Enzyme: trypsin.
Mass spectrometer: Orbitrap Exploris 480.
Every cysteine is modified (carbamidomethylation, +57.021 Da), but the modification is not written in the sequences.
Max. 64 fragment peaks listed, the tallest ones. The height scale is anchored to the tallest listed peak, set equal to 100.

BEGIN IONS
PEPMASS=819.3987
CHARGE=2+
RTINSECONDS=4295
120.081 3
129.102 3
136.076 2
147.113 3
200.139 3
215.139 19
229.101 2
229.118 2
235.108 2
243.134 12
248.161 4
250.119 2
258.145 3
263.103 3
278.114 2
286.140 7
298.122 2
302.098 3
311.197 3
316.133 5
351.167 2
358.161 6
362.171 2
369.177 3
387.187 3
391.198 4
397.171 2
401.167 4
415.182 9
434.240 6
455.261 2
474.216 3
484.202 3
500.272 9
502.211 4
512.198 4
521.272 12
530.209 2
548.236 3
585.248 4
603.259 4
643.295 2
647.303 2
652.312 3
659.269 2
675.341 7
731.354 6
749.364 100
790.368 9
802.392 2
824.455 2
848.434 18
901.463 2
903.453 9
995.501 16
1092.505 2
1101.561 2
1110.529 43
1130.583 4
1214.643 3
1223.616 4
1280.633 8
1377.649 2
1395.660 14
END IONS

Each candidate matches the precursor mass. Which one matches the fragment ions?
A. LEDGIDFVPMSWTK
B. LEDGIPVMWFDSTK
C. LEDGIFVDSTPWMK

Answer: A
The counts of b and y ions that match are 17 for A, 9 for B and 10 for C.

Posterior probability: 0.99
Peak labels: y6 at 749.364, y9 at 1110.529, a2 at 215.139, y7 at 848.434, y8 at 995.501, y12 at 1395.660, y4 at 521.272, b2 at 243.134, b4 at 415.182, b7 at 790.368, y11 at 1280.633, DGI internal at 286.140, y3 at 434.240, y6-H2O at 731.354, b3 at 358.161, PMS internal at 316.133, y2 at 248.161, DGID internal at 401.167, y10 at 1223.616, PMSW internal at 502.211, PMSWT internal at 603.259, y1-H2O at 129.102, EDG internal at 302.098, a4 at 387.187, y1 at 147.113, immonium F at 120.081, DF internal at 263.103, y5 at 652.312, DFV internal at 362.171, b4-H2O at 397.171, DF-CO internal at 235.108, b6 at 643.295, PM internal at 229.101, y12-H2O at 1377.649, ID internal at 229.118, PMS-H2O internal at 298.122